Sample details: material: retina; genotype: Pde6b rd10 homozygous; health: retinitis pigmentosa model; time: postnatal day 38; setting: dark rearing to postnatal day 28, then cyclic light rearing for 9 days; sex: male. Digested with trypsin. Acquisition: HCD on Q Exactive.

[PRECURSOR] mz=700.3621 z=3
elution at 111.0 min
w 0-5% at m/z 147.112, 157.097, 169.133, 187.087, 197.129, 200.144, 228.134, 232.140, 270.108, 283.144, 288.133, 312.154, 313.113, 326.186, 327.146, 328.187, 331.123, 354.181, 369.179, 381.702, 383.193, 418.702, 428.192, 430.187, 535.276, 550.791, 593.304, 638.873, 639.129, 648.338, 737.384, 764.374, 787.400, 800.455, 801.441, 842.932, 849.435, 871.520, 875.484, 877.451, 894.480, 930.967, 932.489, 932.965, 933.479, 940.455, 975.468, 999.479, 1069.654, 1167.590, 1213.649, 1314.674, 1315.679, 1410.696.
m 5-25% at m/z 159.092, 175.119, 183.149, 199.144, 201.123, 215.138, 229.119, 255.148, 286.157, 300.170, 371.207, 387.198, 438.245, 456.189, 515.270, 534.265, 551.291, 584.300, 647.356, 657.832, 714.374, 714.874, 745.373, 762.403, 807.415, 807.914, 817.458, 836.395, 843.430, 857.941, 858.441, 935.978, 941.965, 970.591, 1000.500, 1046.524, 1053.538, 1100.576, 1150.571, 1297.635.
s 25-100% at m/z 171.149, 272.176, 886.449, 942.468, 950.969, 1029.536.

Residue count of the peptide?
17 residues in total.

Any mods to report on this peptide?
No modification to report.

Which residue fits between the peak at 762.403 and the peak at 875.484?
With a residue mass of 113.084, leucine or isoleucine (L/I) matches the gap of 113.081.

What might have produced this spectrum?
  VVEGTWIFYELPNYRGR (0.99)

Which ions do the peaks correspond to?
175.119: y1 | 232.140: y2 | 762.403: y6 | 381.702: y6^2 | 875.484: y7 | 438.245: y7^2 | 1167.590: y9 | 584.300: y9^2 | 657.832: y10^2 | 714.374: y11^2 | 807.415: y12^2 | 857.941: y13^2 | 886.449: y14^2 | 950.969: y15^2 | 1000.500: y16^2 | 199.144: b2 | 328.187: b3 | 932.489: b8 | 745.373: y6-NH3 | 1150.571: y9-NH3 | 1297.635: y10-NH3 | 877.451: y14-H2O^2 | 941.965: y15-H2O^2 | 171.149: a2 | 201.123: internal VE-CO | 229.119: internal VE | 272.176: internal WI-CO | 288.133: internal TW | 300.170: internal WI | 159.092: Imm-W | 714.874: y11^2 iso1 | 807.914: y12^2 iso1 | 858.441: y13^2 iso1 | 942.468: y15-H2O^2 iso1

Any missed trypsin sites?
Yes: after R15 (1 in all).

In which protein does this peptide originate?
Gamma-crystallin S (Crygs, O35486), residues 132 to 148.

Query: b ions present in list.
b2, b3 and b8.

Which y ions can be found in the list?
y1, y2, y6, y7, y9, y10, y11, y12, y13, y14, y15 and y16.